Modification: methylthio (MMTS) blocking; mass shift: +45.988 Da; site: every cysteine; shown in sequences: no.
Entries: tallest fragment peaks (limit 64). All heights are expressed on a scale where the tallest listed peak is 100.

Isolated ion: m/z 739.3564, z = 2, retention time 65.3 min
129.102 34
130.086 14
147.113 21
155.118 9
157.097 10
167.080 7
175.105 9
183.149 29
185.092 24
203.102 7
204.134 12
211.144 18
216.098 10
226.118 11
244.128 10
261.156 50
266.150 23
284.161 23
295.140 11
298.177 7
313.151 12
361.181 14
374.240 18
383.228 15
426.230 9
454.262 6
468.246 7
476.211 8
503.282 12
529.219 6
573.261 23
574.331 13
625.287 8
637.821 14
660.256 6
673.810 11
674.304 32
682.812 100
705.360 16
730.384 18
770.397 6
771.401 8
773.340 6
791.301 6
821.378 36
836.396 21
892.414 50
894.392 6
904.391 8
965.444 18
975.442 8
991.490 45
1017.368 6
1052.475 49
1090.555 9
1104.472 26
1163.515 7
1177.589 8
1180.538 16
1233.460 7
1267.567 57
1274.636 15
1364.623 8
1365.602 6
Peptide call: LPSQSEMMAEINK (99%)
PTMs: none | Explained intensity: 60% | Backbone bonds with an ion: 12 of 12 | Source protein: Flavin-containing monooxygenase 5 (Fmo5, Q8K4C0) | Taxon: Rattus norvegicus | Observed mass: 1476.698 Da | Residues whose order the peaks leave open: none
Fragment assignments: y1-18 (129.10), y1-17 (130.09), y1 (147.11), PS-28 internal (157.10), PS-18 internal (167.08), a2 (183.15), PS internal (185.09), b2 (211.14), SQ internal (216.10), y2-17 (244.13), y2 (261.16), PSQ-18 internal (295.14), b3 (298.18), PSQ internal (313.15), y3 (374.24), b4 (426.23), y4 (503.28), b6-17 (625.29), y12-18^2+ (673.81), y12-17^2+ (674.30), y12^2+ (682.81), y6 (705.36), y7 (836.40), b8 (904.39), y8 (965.44), y9 (1052.48), b10 (1104.47), y10-17 (1163.52), y10 (1180.54), y11 (1267.57), y12 (1364.62)

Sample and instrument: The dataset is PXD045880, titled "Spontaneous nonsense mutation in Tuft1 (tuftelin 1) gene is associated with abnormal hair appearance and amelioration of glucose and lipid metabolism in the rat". Source organism: Rattus norvegicus. The sample: strain: BXH6 recombinant inbred; material: liver; genotype: Tuft1 nonsense mutant. Protein cleavage by trypsin. The spectra come from Orbitrap Exploris 480, and fragmentation was by HCD.